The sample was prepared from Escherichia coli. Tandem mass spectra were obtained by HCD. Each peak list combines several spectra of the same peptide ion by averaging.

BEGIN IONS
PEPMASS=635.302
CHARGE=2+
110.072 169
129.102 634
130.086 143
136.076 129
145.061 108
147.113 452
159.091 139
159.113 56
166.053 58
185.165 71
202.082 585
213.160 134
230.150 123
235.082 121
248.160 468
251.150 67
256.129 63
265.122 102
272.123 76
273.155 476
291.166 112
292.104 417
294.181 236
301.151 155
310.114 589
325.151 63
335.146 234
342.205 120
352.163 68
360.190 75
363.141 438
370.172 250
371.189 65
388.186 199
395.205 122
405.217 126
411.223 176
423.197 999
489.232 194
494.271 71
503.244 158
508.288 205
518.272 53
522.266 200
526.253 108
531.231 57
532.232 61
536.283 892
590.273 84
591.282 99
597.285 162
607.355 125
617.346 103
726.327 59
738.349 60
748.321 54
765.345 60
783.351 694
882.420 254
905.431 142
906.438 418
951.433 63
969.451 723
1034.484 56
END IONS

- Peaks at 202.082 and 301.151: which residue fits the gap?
  Observed difference: 99.069. Matching residue: valine (V). Residue mass: 99.068.

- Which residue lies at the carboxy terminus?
  K, lysine.

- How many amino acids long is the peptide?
  13 residues long.

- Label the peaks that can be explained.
  y1-H2O 129.102
y1-NH3 130.086
imm Y 136.076
b2 145.061
y1 147.113
b3 202.082
y2-H2O 230.150
y2 248.160
a4 273.155
b4 301.151
a5 360.190
b5-H2O 370.172
b5 388.186
y3 411.223
y4 526.253
y5 597.285
y6 726.327
y7-H2O 765.345
y7 783.351
y8 882.420
y9-H2O 951.433
y9 969.451

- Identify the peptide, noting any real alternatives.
  SGGVSVGEADYTK (secure)

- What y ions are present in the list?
  y1, y2, y3, y4, y5, y6, y7, y8 and y9.

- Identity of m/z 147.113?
  Assignment for m/z 147.113: y1, i.e. the last residue (K), charge 1+.